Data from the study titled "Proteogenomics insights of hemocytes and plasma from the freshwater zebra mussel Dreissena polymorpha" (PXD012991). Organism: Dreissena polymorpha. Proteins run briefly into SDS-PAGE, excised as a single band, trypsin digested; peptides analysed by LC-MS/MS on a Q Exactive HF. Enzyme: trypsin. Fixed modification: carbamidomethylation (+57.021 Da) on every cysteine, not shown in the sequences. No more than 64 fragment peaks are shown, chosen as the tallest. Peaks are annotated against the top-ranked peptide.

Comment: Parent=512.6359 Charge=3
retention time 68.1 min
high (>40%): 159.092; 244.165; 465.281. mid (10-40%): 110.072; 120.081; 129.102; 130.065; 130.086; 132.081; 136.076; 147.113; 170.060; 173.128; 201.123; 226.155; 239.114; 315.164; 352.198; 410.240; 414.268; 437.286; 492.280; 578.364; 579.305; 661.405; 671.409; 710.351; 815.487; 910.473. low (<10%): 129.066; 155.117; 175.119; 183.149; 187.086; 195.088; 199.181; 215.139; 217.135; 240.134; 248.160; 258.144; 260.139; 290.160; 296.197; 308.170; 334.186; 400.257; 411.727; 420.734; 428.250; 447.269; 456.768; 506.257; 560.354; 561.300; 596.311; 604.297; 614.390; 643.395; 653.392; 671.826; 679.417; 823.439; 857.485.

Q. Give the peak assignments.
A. imm(H) 110.072 | y1-H2O 129.102 | y1-NH3 130.086 | y1 147.113 | imm(W) 159.092 | int. TV-CO 173.128 | int. TV 201.123 | int. TI 215.139 | y2-H2O 226.155 | b2 239.114 | int. GTV-H2O 240.134 | y2 244.165 | int. GTV 258.144 | int. GTVG 315.164 | b3-H2O 334.186 | b3 352.198 | y4 414.268 | y8-NH3++ 420.734 | a4 437.286 | b4-H2O 447.269 | b4 465.281 | b5-H2O 560.354 | b5 578.364 | y6 614.390 | y7-H2O 653.392 | b6-H2O 661.405 | y7 671.409 | b6 679.417 | y8 857.485

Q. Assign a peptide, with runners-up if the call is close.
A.
1. HTIIITWGTVGIPK, confident, 99%

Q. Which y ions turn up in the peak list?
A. y1, y2, y4, y6, y7 and y8.

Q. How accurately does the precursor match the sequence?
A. theoretical_mz=512.6363; error=-0.8 ppm.

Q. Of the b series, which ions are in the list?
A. b2, b3, b4, b5 and b6.

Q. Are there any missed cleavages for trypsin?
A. Zero.